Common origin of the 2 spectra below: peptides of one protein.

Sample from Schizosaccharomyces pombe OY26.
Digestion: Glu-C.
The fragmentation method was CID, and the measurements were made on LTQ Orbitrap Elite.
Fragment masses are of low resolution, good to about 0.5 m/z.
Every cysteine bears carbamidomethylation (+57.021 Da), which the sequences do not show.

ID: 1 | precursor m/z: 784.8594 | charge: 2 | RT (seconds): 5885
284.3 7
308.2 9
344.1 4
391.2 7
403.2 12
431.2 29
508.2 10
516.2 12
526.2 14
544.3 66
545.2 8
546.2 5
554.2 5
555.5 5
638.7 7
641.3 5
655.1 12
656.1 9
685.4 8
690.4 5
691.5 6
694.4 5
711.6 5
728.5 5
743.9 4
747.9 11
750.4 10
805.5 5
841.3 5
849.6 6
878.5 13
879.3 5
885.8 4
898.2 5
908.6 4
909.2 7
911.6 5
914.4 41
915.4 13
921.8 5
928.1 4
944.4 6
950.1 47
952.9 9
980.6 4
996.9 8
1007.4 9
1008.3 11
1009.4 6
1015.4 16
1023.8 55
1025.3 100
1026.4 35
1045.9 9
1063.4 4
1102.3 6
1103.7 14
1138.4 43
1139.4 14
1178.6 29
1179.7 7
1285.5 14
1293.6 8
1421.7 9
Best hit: SPVFLPSGETYDQE, 99%
Peak identities:
- y3 +DQE, 391.2
- y4 +Y, 554.2
- y5 +T, 655.1
- y7 +GE, 841.3
- y9 +PS, 1025.3
- y10 +L, 1138.4
- y11 +F, 1285.5
- b4, 431.2
- b5 +L, 544.3
- b6 +P, 641.3
- b9 +SGE, 914.4
- b10 +T, 1015.4
- b11 +Y, 1178.6
- b12 +D, 1293.6
- b13 +Q, 1421.7
- y9-H2O, 1007.4
- y9-NH3, 1008.3
- b5-H2O, 526.2
- a4, 403.2
- a5, 516.2
- b5 isotope, 545.2
- b9 isotope, 915.4
- y9-NH3 isotope, 1009.4
- y9 isotope, 1026.4
- y10 isotope, 1139.4
- b11 isotope, 1179.7

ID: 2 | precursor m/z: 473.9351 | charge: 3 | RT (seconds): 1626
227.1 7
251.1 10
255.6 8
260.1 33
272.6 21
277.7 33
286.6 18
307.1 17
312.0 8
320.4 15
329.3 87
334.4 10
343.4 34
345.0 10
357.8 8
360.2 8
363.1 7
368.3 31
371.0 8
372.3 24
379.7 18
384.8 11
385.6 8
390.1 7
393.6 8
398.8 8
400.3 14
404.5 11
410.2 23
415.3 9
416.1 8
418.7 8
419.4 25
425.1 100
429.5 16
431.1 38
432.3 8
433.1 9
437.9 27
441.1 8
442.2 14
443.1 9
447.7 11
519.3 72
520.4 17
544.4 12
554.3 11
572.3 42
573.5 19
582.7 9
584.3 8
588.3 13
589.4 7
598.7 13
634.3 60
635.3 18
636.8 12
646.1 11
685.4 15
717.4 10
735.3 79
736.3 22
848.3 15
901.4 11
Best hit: TSRKVITDSRKE, 99%
Peak identities:
- y4, 519.3
- y4 2+, 260.1
- y5 +D, 634.3
- y6 +T, 735.3
- y6 2+, 368.3
- y7 +I, 848.3
- b5, 572.3
- b5 2+, 286.6
- b6 +I, 685.4
- b6 2+, 343.4
- b7 2+ +T, 393.6
- b8 +D, 901.4
- b11 2+ +SRK, 636.8
- b5-H2O, 554.3
- b6-H2O 2+, 334.4
- y7 2+ or b11 3+, 425.1
- y4 isotope, 520.4
- b5 isotope, 573.5
- y5 isotope, 635.3
- y6 isotope, 736.3

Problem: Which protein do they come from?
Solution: Phospho-2-dehydro-3-deoxyheptonate aldolase, tyrosine-inhibited (aro4, Q9UT09).

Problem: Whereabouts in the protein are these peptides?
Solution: SPVFLPSGETYDQE (2-15), TSRKVITDSRKE (43-54).

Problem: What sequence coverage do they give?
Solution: Coverage: 26 of 372 residues, 7%.